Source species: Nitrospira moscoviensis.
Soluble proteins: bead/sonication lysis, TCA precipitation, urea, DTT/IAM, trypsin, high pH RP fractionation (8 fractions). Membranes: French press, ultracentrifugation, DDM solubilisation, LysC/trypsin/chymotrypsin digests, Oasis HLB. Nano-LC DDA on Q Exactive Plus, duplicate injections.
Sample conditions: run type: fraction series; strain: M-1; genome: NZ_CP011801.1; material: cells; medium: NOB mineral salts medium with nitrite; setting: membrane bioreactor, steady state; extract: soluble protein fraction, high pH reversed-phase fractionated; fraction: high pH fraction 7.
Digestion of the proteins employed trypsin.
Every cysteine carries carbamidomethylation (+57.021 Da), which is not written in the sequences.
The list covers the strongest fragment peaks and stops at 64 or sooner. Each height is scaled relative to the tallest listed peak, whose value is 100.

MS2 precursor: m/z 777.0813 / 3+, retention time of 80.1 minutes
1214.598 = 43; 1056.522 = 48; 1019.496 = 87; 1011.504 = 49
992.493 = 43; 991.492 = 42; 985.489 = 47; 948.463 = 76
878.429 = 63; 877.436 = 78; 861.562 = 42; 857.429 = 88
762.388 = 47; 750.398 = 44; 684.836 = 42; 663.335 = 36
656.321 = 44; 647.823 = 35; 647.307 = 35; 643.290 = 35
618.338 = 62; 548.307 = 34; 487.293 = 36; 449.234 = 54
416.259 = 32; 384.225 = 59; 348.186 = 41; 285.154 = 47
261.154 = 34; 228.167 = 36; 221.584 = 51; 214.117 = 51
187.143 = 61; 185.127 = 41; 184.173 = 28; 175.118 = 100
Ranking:
1. GGVAVKPWSTLTLAADVDVTSNK | 0.99
PTMs: none | Intensity explained: 36% | Bond coverage: 12 of 22 | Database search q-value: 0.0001 | Source protein: PorV/PorQ family protein (NITMOv2_2288, A0A0K2GCV8) | Protein positions: 267-289 | Organism: Nitrospira moscoviensis | Measured neutral mass: 2328.222 Da | Residues whose order the peaks leave open: G1-V3, K6-L13, N22-K23
Matched peaks: [(261.15, "y(2)"), (348.19, "y(3)"), (449.23, "y(4)"), (548.31, "y(5)"), (663.34, "y(6)"), (762.39, "y(7)"), (877.44, "y(8)"), (948.46, "y(9)"), (1019.50, "y(10)"), (214.12, "b(3)"), (285.15, "b(4)"), (384.23, "b(5)")]